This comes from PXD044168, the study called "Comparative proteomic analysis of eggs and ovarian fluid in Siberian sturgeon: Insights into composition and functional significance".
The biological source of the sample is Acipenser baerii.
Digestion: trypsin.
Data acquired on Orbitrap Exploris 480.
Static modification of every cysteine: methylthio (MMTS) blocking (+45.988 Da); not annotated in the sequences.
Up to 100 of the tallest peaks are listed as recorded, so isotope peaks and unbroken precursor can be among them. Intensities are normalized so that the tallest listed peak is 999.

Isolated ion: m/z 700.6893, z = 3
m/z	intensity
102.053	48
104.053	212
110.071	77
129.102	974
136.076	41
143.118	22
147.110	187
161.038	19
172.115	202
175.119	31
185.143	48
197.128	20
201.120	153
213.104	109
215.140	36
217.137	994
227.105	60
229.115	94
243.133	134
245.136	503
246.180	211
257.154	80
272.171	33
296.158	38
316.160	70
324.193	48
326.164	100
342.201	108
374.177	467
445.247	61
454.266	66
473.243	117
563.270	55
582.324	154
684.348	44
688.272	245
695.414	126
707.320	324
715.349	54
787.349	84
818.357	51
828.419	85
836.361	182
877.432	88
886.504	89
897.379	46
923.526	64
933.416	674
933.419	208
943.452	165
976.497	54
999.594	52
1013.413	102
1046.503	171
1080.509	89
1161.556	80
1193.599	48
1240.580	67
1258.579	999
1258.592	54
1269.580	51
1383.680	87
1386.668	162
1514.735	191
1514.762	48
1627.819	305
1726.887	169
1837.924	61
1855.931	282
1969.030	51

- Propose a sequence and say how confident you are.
  MLEVLGAKPDLPEGSSDDVK
Certainty: secure, 99%

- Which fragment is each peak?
  147.110 -> y1 | 246.180 -> y2 | 563.270 -> y5 | 707.320 -> y7 | 836.361 -> y8 | 933.416 -> y9 | 1046.503 -> y10 | 1258.579 -> y12 | 1386.668 -> y13 | 1514.735 -> y15 | 1627.819 -> y16 | 1726.887 -> y17 | 1855.931 -> y18 | 1969.030 -> y19 | 245.136 -> b2 | 374.177 -> b3 | 473.243 -> b4 | 129.102 -> y1-H2O | 818.357 -> y8-H2O | 1240.580 -> y12-H2O | 1837.924 -> y18-H2O | 976.497 -> y19-NH3 2+ | 217.137 -> a2 | 445.247 -> a4 | 215.140 -> int LE-CO | 227.105 -> int PE | 243.133 -> int LE | 324.193 -> int LEV-H2O | 342.201 -> int LEV | 454.266 -> int KPDL | 104.053 -> immonium M